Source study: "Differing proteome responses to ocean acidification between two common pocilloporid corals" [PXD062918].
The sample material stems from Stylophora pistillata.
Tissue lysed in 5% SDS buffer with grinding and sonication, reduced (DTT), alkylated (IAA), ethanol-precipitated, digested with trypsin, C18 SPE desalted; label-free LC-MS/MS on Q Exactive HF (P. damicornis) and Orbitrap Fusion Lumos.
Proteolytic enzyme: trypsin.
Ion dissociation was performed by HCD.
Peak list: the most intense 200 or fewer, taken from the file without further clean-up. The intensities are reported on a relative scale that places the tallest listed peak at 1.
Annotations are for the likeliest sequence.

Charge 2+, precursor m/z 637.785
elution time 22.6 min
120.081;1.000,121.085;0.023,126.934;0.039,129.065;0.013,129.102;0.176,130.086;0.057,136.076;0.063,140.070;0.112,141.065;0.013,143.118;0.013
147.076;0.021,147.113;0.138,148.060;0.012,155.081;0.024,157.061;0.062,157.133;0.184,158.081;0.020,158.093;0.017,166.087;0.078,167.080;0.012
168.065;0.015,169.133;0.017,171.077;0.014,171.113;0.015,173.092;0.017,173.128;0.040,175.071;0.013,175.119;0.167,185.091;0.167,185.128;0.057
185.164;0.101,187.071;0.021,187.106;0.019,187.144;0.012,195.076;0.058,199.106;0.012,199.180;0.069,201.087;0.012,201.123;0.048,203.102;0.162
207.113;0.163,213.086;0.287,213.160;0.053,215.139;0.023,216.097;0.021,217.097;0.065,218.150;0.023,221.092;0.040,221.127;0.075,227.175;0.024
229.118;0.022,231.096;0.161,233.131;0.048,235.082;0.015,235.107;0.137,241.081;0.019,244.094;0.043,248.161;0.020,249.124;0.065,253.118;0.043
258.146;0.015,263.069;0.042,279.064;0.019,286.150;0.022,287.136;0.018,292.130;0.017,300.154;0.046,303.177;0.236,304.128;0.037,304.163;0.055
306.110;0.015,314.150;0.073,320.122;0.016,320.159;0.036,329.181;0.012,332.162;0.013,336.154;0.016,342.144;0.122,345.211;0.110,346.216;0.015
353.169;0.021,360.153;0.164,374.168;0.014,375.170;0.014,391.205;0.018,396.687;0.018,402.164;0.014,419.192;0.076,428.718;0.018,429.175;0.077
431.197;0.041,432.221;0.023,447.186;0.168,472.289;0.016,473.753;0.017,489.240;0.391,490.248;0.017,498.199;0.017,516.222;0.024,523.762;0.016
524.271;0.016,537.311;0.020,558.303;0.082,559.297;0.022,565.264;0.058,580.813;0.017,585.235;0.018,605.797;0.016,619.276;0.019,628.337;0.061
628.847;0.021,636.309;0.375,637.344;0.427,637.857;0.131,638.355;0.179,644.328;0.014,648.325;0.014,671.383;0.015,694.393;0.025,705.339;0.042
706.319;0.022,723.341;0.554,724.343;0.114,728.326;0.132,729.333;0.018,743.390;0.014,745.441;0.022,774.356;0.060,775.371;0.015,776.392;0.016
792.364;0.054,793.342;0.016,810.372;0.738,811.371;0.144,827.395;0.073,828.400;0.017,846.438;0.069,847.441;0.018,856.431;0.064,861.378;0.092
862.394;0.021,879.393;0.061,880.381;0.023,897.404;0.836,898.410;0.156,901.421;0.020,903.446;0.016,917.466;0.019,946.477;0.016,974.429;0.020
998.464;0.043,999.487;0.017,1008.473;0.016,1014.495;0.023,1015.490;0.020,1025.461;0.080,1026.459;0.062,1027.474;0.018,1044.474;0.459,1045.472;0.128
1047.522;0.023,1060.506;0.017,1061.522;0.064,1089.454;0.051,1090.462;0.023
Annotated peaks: 175.12: y1 +R, 303.18: y2 +Q, 432.22: y3 +E, 489.24: y4 +G, 723.34: y6 +SF, 810.37: y7 +S, 897.40: y8 +S, 1044.47: y9 +F, 231.10: b2 +ET, 158.09: y1-NH3, 286.15: y2-NH3, 619.28: y5-NH3, 706.32: y6-NH3, 353.17: y6-H2O++, 792.36: y7-H2O, 793.34: y7-NH3, 396.69: y7-H2O++, 879.39: y8-H2O, 880.38: y8-NH3, 213.09: b2-H2O, 360.15: b3-H2O, 447.19: b4-H2O, 203.10: a2, 147.08: int(SS-CO), 157.06: int(SS-H2O), 175.07: int(SS), 187.07: int(GE), 207.11: int(FS-CO), 217.10: int(FS-H2O), 221.13: int(TF-CO), 235.11: int(FS), 249.12: int(TF), 292.13: int(SFG), 336.15: int(TFS), 120.08: immonium F, 121.09: immonium F M+1, 490.25: y4 M+1, 724.34: y6 M+1, 811.37: y7 M+1, 898.41: y8 M+1, 1045.47: y9 M+1
Proposed sequence: ETFSSSFGEQR (prob. 99%)
Mods: none | Matched intensity: 54% | Bond coverage: 8 of 10 | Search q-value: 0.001 | From protein: Large proline-rich protein BAG6 (Bag6-a, A0A2B4SP33) | Protein positions: 424-434 | Taxon: Stylophora pistillata | Neutral mass: 1273.555 Da | Residues whose order the peaks leave open: E1-T2, S6-F7